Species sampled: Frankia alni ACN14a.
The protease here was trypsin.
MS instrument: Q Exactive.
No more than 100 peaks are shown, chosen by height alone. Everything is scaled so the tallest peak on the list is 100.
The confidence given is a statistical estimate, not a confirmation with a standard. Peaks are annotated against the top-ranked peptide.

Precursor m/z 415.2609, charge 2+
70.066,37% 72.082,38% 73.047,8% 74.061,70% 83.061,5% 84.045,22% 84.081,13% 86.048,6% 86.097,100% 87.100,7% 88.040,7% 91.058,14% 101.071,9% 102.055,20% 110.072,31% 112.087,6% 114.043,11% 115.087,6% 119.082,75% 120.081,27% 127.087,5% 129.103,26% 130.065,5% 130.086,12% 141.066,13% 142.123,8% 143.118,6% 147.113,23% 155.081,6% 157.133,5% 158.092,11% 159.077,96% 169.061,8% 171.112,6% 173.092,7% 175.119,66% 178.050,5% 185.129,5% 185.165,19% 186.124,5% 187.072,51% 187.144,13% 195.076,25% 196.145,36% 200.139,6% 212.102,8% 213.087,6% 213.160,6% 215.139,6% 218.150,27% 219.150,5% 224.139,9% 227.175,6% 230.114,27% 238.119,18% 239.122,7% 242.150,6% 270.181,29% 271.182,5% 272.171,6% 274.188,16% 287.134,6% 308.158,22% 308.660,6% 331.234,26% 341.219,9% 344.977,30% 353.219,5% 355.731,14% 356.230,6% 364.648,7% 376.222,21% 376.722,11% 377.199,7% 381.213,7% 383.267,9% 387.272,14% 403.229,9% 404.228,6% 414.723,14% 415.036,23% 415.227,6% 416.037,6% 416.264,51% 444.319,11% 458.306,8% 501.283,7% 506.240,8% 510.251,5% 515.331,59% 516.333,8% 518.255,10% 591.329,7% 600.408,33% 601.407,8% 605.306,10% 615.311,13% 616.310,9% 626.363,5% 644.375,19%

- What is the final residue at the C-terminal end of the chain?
  K (lysine).

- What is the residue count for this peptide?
  8 amino acid residues.

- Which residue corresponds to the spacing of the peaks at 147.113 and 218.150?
  The gap comes to 71.037. The residue that fits is alanine (A), residue mass 71.037.

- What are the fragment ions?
  immonium L/I 86.097
a(1) 74.061
immonium V 72.082
y(6) 600.408
int(GVI) 270.181
y(2) 218.150
b(2) 230.114
y(1)-H2O 129.103
y(3) 331.234
y(1) 147.113
immonium Q-NH3 84.045
immonium K-NH3 84.081
y(1)-NH3 130.086
y(4) 444.319
immonium Q 101.071
int(GVIL) 383.267
y(6) M+1 601.407
b(2)-H2O 212.102
immonium L/I M+1 87.100
b(3) 287.134
y(2)-H2O 200.139
b(2)-NH3 213.087
int(GVI) M+1 271.182

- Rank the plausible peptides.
  TQGVILAK
Probability: 99%
Probable second peptide in the scan: DAEGALVR/2 at m/z 415.72, with y(1) 175.119, b(2) 187.072, y(2) 274.188, y(3) 387.272, y(4) 458.306, y(5) 515.331, y(6) 644.375